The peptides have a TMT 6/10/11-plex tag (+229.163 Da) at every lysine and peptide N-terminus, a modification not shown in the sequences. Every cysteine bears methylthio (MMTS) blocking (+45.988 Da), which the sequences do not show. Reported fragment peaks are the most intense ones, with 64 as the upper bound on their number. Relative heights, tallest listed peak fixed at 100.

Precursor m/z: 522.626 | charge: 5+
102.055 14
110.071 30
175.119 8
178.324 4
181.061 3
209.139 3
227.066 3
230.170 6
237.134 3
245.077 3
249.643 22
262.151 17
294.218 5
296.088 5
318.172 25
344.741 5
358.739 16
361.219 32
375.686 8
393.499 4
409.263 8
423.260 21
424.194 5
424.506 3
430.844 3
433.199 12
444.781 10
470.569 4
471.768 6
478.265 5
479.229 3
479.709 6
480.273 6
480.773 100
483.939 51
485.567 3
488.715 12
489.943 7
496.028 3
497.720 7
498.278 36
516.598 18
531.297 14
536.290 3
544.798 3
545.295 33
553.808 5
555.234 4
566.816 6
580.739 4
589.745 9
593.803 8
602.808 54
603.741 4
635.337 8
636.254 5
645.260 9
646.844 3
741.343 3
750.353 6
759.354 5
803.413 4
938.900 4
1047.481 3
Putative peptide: KEEDEDES[Phospho]DEDDHHVSR 0.99
Modifications: phosphorylation on S8 | Theoretical neutral mass: 2608.0968 Da | Explained intensity: 71% | Backbone bonds with an ion: 15 of 16 | Species: Mus musculus | Observed mass: 2608.094 Da | Order taken from the database: E7-S8
What each peak is: imm(E) = 102.055; imm(H) = 110.071; y1 = 175.119; HV-CO internal = 209.139; ED-H2O internal = 227.066; cleaved tag = 230.170; HV internal = 237.134; ED internal = 245.077; y4(2+) = 249.643; y2 = 262.151; b1(2+) = 294.218; y5(2+) = 318.172; b2(2+) = 358.739; y3 = 361.219; y6(2+) = 375.686; b3(2+) = 423.260; y7-H2O(2+) = 424.194; y7(2+) = 433.199; b4-H2O(2+) = 471.768; y4-H2O = 480.273; b4(2+) = 480.773; y8-H2O(2+) = 488.715; y8(2+) = 497.720; y4 = 498.278; b5-H2O(2+) = 536.290; b5(2+) = 545.295; y9(2+) = 555.234; y10-H3PO4(2+) = 589.745; b6-H2O(2+) = 593.803; b6(2+) = 602.808; y5 = 635.337; b9-H3PO4(2+) = 759.354; b12-H3PO4(2+) = 938.900

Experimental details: Material from Mus musculus was analysed. Recorded for this sample: strain: C57BL/6J; material: quadriceps muscle; extract: TiO2 phosphopeptide enrichment (acetyl-lysine flow-through); sex: female; mixed groups: young, aged, aged + Corylin, pooled reference. The protease used was trypsin. Mass spectrometer used: Orbitrap Fusion Lumos.